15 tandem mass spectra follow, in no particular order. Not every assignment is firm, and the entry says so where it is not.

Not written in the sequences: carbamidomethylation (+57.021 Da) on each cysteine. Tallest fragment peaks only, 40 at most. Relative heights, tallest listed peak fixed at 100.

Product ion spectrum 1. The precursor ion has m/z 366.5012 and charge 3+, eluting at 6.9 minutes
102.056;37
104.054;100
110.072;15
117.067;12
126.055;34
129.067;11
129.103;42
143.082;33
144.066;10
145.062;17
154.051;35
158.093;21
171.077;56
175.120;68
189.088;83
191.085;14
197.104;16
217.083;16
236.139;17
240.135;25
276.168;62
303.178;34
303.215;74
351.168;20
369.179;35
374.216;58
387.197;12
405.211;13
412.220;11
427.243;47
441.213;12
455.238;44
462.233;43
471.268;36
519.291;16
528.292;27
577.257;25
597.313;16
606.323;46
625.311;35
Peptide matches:
#1 SEGSMSTDKR	99%
Precursor error: -0.1 ppm
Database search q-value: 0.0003
Species: Homo sapiens
Stretches of unproven order: S1-E2, G3-M5, T7-D8
Assigned peaks: 102.056 imm(E), 104.054 imm(M), 158.093 y1-17, 175.120 y1, 189.088 a2, 217.083 b2, 303.215 y2, 441.213 y8^2, 519.291 y4, 606.323 y5

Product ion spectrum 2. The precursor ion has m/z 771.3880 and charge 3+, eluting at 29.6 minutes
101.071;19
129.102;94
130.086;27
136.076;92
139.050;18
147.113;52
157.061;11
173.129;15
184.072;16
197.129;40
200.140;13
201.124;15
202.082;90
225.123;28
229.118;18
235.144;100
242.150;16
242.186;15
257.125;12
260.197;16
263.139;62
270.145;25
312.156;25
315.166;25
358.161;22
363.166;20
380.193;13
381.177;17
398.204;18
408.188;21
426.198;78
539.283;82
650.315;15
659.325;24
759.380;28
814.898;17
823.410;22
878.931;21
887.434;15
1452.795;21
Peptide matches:
#1 (-17.03)-QISNLQQSISDAEQRGENALK	90%
Precursor error: +0.8 ppm
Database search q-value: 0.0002
Species: Homo sapiens
Stretches of unproven order: Q1-I2, S8-I9, S10-A19
Assigned peaks: 101.071 imm(Q), 129.102 y1-18, 130.086 y1-17, 147.113 y1, 197.129 a2, 225.123 b2, 242.186 y2-18, 260.197 y2, 312.156 b3, 315.166 int ISN, 398.204 a4, 408.188 b4-18, 426.198 b4, 539.283 b5, 650.315 b6-17, 659.325 y12^2, 759.380 y14^2, 814.898 y15-17^2, 823.410 y15^2, 878.931 y16-17^2, 887.434 y16^2

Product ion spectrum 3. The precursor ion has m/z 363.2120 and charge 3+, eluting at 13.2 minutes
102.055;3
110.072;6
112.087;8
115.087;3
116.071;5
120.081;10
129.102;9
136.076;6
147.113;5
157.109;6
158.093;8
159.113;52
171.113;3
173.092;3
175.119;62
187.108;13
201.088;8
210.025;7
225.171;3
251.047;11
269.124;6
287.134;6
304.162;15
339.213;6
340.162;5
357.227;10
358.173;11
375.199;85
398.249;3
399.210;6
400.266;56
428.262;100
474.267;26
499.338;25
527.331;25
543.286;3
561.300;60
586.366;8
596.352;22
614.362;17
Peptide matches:
#1 RISAVSVAER	99%
Precursor error: -0.4 ppm
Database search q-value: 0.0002
Species: Homo sapiens
Stretches of unproven order: R1-S3
Assigned peaks: 102.055 imm(E), 112.087 imm(R-17), 157.109 y1-18, 158.093 y1-17, 159.113 int VS-28, 171.113 int AV, 173.092 int AE-28, 175.119 y1, 187.108 int VS, 201.088 int AE, 287.134 y2-17, 304.162 y2, 339.213 b3-18, 357.227 b3, 358.173 y3-17, 375.199 y3, 400.266 a4, 428.262 b4, 474.267 y4, 499.338 a5, 527.331 b5, 543.286 y5-18, 561.300 y5, 586.366 a6, 596.352 b6-18, 614.362 b6

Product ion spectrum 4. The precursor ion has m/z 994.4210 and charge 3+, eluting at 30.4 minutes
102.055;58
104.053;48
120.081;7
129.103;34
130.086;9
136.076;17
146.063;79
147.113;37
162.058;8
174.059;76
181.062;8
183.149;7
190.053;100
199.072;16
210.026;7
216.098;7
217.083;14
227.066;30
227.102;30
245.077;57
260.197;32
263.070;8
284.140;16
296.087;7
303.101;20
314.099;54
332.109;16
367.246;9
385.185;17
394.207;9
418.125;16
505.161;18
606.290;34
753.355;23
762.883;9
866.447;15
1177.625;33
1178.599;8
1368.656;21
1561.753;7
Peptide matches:
#1 (+42.01)-MEDSMDM(+15.99)DM(+15.99)SPLRPQNYLFGCELK	40%
#2 (+42.01)-MEDSM(+15.99)DMDM(+15.99)SPLRPQNYLFGCELK	25%
#3 (+42.01)-MEDSM(+15.99)DM(+15.99)DMSPLRPQNYLFGCELK	25%
The site of the modification is ambiguous.
Species: Homo sapiens
Assigned peaks, assuming the first: 102.055 imm(E), 104.053 imm(M), 120.081 imm(F), 129.103 y1-18, 130.086 y1-17, 136.076 imm(Y), 146.063 a1, 147.113 y1, 174.059 b1, 217.083 int ED-28, 227.066 int ED-18, 245.077 int ED, 260.197 y2, 263.070 int DM(+15.99), 303.101 b2, 314.099 int EDS-18, 332.109 int EDS, 367.246 int PLR, 418.125 b3, 505.161 b4, 606.290 y5, 753.355 y6, 762.883 y12^2, 866.447 y7, 1368.656 y11

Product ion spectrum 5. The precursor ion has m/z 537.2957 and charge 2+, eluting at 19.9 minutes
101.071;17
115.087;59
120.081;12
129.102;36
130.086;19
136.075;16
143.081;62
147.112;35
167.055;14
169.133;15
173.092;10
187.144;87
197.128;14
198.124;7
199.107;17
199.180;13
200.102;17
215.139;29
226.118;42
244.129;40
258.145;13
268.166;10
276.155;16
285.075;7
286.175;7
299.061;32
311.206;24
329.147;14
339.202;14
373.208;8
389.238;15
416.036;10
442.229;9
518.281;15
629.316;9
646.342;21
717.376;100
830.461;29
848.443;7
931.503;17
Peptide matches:
#1 AATLAQELEK	99%
Precursor error: +0.4 ppm
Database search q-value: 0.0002
Species: Homo sapiens
Stretches of unproven order: none
Assigned peaks: 101.071 imm(Q), 115.087 a2, 129.102 y1-18, 130.086 y1-17, 143.081 b2, 147.112 y1, 173.092 int AT, 187.144 int TL-28, 197.128 int TL-18, 200.102 int AQ, 215.139 int TL, 226.118 b3-18, 244.129 b3, 258.145 y2-18, 268.166 int ATL-18, 276.155 y2, 286.175 int ATL, 329.147 int AQE, 339.202 b4-18, 389.238 y3, 442.229 int LAQE, 518.281 y4, 629.316 y5-17, 646.342 y5, 717.376 y6, 830.461 y7, 931.503 y8

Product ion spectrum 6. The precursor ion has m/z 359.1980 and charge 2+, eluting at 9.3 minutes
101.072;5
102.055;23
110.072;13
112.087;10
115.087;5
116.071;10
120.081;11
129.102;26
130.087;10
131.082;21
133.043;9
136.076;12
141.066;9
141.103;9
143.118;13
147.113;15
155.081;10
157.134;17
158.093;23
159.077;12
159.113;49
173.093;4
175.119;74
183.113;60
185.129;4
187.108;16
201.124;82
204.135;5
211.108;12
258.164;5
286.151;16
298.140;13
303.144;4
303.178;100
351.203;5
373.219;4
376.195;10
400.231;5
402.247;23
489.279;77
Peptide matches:
#1 EVSVGAR	95%
Precursor error: -0.4 ppm
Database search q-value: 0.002
Species: Homo sapiens
Stretches of unproven order: E1-V2, G5-A6
Assigned peaks: 102.055 a1, 112.087 imm(R-17), 158.093 y1-17, 159.113 int VS-28, 175.119 y1, 187.108 int VS, 201.124 a2, 211.108 b2-18, 286.151 y3-17, 298.140 b3-18, 303.178 y3, 402.247 y4, 489.279 y5

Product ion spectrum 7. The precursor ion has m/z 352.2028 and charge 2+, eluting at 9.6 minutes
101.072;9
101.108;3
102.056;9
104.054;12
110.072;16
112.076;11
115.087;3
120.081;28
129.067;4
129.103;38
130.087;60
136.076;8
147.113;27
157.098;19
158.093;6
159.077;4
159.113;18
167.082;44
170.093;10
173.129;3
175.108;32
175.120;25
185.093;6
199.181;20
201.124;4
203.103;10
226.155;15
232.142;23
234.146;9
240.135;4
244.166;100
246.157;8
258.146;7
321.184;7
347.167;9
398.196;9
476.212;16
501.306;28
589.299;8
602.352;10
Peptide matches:
#1 TTGSLPK	95%
Precursor error: -0.2 ppm
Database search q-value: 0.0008
Species: Homo sapiens
Stretches of unproven order: G3-L5
Assigned peaks: 101.108 imm(K), 129.103 y1-18, 130.087 y1-17, 147.113 y1, 159.077 int TG, 173.129 int SL-28, 175.108 a2, 185.093 b2-18, 201.124 int SL, 203.103 b2, 226.155 y2-18, 240.135 int GSL-18, 244.166 y2, 258.146 int GSL, 501.306 y5, 602.352 y6

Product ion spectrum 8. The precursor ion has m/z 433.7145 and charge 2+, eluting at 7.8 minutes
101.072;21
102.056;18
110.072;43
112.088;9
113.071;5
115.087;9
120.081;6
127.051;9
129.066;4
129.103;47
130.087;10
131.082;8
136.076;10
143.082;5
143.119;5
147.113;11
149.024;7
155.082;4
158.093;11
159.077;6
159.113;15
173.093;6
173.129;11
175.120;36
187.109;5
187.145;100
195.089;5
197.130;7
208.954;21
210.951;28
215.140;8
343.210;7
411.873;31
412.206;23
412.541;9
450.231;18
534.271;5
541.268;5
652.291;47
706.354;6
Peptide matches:
#1 TISDSTSR	90%
Precursor error: +0.4 ppm
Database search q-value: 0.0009
Species: Homo sapiens
Stretches of unproven order: T1-I2, S3-D4, S5-S7
Assigned peaks: 112.088 imm(R-17), 158.093 y1-17, 175.120 y1, 187.145 a2, 197.130 b2-18, 215.140 b2, 450.231 y4, 652.291 y6

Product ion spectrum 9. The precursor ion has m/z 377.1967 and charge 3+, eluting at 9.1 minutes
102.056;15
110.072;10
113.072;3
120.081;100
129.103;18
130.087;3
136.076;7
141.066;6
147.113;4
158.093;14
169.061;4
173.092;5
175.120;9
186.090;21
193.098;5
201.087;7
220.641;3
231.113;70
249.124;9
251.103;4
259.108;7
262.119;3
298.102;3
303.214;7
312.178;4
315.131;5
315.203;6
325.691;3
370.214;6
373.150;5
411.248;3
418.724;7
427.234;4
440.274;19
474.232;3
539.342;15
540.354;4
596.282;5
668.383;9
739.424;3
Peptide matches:
#1 EFNAEVHRK	99%
Precursor error: +0.6 ppm
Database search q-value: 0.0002
Species: Homo sapiens
Stretches of unproven order: E1-F2
Assigned peaks: 102.056 a1, 110.072 imm(H), 120.081 imm(F), 129.103 y1-18, 130.087 y1-17, 147.113 y1, 173.092 int AE-28, 201.087 int AE, 220.641 y3^2, 249.124 a2, 259.108 b2-18, 262.119 int FN, 303.214 y2, 315.131 int NAE, 325.691 y5-18^2, 370.214 y6^2, 373.150 b3-18, 418.724 y7-17^2, 427.234 y7^2, 440.274 y3, 539.342 y4, 668.383 y5, 739.424 y6

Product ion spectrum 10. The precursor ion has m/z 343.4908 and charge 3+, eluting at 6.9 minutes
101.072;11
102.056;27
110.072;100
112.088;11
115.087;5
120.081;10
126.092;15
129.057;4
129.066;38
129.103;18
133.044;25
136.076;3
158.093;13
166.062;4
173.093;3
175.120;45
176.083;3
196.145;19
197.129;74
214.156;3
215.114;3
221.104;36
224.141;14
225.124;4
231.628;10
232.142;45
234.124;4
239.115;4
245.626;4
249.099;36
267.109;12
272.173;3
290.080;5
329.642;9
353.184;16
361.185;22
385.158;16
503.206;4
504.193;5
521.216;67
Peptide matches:
#1 QIEHCEGR	99%
Precursor error: +0.0 ppm
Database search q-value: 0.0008
Species: Homo sapiens
Stretches of unproven order: Q1-E3
Assigned peaks: 101.072 a1, 102.056 imm(E), 110.072 imm(H), 112.088 imm(R-17), 133.044 imm(C(cam)), 158.093 y1-17, 175.120 y1, 214.156 a2, 215.114 y2-17, 224.141 b2-18, 225.124 b2-17, 232.142 y2, 239.115 int EH-28, 245.626 b4-18^2, 249.099 int EH-18, 267.109 int EH, 290.080 int CE, 329.642 y5^2, 353.184 b3-18, 361.185 y3, 385.158 y6-18^2, 503.206 y4-18, 504.193 y4-17, 521.216 y4

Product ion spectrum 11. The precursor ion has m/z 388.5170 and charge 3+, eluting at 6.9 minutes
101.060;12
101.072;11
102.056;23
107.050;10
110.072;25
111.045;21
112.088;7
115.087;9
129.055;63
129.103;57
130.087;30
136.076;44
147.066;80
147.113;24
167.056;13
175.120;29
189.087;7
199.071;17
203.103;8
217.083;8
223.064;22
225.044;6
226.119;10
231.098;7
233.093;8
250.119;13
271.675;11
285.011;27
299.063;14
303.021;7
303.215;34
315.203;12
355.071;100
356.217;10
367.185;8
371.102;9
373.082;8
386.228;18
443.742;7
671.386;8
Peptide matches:
#1 M(+15.99)DTEEARPAK	90%
Precursor error: +0.3 ppm
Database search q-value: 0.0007
Species: Homo sapiens
Stretches of unproven order: M1-E4, A6-R7, P8-A9
Assigned peaks: 102.056 imm(E), 112.088 imm(R-17), 129.103 y1-18, 130.087 y1-17, 147.113 y1, 199.071 b2-64, 271.675 y5^2, 315.203 y3, 367.185 p-64^3, 671.386 y6

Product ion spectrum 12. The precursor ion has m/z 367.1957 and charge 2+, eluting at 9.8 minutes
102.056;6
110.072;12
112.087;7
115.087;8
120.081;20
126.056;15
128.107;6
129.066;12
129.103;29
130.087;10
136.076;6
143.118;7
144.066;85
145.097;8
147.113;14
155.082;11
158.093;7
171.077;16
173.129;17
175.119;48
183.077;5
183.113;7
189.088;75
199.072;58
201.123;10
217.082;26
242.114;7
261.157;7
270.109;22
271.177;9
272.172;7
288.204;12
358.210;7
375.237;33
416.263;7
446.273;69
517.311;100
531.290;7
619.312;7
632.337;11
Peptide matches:
#1 DTAASLR	99%
Precursor error: +0.3 ppm
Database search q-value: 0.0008
Species: Homo sapiens
Stretches of unproven order: D1-T2
Assigned peaks: 112.087 imm(R-17), 158.093 y1-17, 173.129 int SL-28, 175.119 y1, 183.113 int SL-18, 189.088 a2, 199.072 b2-18, 201.123 int SL, 217.082 b2, 270.109 b3-18, 271.177 y2-17, 288.204 y2, 358.210 y3-17, 375.237 y3, 446.273 y4, 517.311 y5

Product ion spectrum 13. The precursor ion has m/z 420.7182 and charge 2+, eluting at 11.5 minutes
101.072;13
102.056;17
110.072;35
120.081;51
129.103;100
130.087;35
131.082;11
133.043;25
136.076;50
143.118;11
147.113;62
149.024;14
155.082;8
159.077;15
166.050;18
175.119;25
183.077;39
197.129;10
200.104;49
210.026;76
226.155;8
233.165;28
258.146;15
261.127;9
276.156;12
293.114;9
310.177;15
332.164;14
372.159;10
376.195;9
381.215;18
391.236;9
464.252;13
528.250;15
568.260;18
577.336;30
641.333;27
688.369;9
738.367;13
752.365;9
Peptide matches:
#1 AQIM(+15.99)AYK	90%
Precursor error: +0.9 ppm
Stretches of unproven order: A1-Q2
Assigned peaks: 101.072 imm(Q), 129.103 y1-18, 130.087 y1-17, 136.076 imm(Y), 147.113 y1, 183.077 b2-17, 200.104 b2, 310.177 y2, 332.164 int IM(+15.99)A, 381.215 y3, 464.252 y4-64, 528.250 y4, 577.336 y5-64, 641.333 y5, 752.365 y6-17

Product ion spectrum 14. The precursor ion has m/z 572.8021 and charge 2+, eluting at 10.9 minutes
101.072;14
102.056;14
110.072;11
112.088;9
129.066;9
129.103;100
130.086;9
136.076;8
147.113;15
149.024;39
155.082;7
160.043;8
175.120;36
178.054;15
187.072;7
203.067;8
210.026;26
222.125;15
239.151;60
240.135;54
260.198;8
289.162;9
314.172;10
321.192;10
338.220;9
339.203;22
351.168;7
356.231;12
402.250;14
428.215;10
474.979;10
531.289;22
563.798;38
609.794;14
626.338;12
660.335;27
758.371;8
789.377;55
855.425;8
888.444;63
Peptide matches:
#1 QKVEEELNR	99%
Precursor error: +1.1 ppm
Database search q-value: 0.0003
Species: Homo sapiens
Stretches of unproven order: Q1-K2
Assigned peaks: 101.072 a1, 102.056 imm(E), 112.088 imm(R-17), 175.120 y1, 239.151 b2-18, 240.135 b2-17, 289.162 y2, 338.220 b3-18, 339.203 b3-17, 356.231 b3, 402.250 y3, 531.289 y4, 563.798 p-18^2, 660.335 y5, 789.377 y6, 888.444 y7

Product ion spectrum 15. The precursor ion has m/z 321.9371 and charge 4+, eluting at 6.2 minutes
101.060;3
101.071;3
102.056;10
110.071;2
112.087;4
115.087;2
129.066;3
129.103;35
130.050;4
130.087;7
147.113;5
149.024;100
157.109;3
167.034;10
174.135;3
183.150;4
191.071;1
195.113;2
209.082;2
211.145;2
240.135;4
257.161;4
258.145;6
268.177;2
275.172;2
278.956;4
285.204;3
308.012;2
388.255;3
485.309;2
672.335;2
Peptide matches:
#1 RKEEEKPLQK	90%
Precursor error: -0.4 ppm
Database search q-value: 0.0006
Species: Homo sapiens
Stretches of unproven order: R1-K2
Assigned peaks: 101.071 imm(Q), 102.056 imm(E), 112.087 imm(R-17), 129.103 y1-18, 130.087 y1-17, 147.113 y1, 257.161 y2-18, 258.145 y2-17, 268.177 b2-17, 275.172 y2, 285.204 b2, 388.255 y3, 485.309 y4, 672.335 b5

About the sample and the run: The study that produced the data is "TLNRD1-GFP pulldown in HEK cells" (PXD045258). Sample source (organism): Homo sapiens. Sample details: strain: HEK293T; material: cell lysate; genotype: transient expression of GFP; treatment: GFP bait (control); medium: DMEM with 10% fetal bovine serum; extract: GFP-Trap pulldown. For digestion, trypsin was used. Mass spectrometer: Orbitrap Fusion Lumos. Fragmentation method: HCD.